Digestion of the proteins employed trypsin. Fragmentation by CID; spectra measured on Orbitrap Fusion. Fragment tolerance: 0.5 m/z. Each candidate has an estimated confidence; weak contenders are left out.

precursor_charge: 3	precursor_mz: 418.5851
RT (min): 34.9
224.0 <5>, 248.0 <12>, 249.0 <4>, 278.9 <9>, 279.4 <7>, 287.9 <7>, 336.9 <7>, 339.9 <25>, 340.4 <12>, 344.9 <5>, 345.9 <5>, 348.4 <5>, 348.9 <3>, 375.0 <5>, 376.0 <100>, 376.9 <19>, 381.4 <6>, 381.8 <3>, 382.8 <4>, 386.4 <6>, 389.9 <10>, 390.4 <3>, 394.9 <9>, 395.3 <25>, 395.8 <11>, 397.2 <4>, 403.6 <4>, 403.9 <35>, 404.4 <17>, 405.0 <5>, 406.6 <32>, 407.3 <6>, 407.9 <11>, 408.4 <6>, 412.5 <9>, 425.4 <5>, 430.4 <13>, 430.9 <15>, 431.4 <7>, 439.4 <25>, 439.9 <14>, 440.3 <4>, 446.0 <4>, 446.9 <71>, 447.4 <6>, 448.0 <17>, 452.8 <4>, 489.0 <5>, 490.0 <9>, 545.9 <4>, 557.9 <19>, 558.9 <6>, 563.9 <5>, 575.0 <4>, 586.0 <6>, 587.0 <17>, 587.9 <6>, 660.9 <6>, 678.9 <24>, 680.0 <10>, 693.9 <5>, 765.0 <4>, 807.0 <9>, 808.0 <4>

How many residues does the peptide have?
Peptide length = 9 residues.

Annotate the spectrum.
  376.0 y1
  446.9 y2
  575.0 y3
  563.9 b5
  678.9 b6
  339.9 b6^2
  807.0 b7
  403.9 b7^2
  439.4 b8^2
  557.9 y3-17
  394.9 b7-18^2
  430.4 b8-18^2
  412.5 precursor-18^3
  376.9 y1 isotope
  558.9 y3-17 isotope
  680.0 b6 isotope
  808.0 b7 isotope

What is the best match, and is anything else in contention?
LLHSLDQAK[TMT6plex] (prob. 0.85); alternatively other (prob. 0.15)

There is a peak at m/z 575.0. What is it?
Ion: y3. m/z: 575.0. Corresponds to the last 3 residues (QAK), charge 1+.

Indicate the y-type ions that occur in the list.
y1, y2 and y3.

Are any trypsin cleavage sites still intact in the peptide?
No missed cleavages.

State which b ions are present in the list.
b5, b6, b7 and b8.